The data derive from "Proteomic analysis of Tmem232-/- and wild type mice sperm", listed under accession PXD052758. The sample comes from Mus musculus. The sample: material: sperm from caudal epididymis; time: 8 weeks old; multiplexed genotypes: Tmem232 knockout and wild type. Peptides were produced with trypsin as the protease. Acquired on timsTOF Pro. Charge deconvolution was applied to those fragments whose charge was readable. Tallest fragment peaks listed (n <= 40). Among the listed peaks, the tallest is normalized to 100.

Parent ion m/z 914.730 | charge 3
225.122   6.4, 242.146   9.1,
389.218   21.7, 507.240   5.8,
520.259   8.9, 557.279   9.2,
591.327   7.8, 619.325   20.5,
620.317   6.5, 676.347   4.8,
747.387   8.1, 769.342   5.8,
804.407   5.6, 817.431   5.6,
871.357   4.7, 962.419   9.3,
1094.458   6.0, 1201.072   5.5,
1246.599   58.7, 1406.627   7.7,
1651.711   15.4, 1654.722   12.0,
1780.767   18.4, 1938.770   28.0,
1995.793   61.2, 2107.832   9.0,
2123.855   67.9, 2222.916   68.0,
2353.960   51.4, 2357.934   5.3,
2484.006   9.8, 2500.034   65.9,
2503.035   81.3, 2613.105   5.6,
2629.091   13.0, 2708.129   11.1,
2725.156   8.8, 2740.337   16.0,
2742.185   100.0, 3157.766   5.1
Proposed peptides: {"LQFMVQGC[+57.0215]E[-18.0106]NM[+15.9949]C[+57.0215]PSMNLFSHGTR": 0.85}
Calculated monoisotopic mass: 2741.1641 Da
Share of listed intensity explained: 63%
Protein: Acrosomal protein SP-10 (Acrv1, P50289)
Organism: Mus musculus
Ion assignments:
* 2742.185 = parent
* 2222.916 = y19
* 2123.855 = y18
* 1995.793 = y17
* 1246.599 = y11
* 2353.960 = y20
* 1938.770 = y16
* 389.218 = b3
* 619.325 = b5
* 2629.091 = y22
* 2484.006 = y21-17
* 557.279 = y5
* 520.259 = b4
* 747.387 = b6
* 1406.627 = y12
* 225.122 = b2-17
* 804.407 = b7
* 817.431 = y7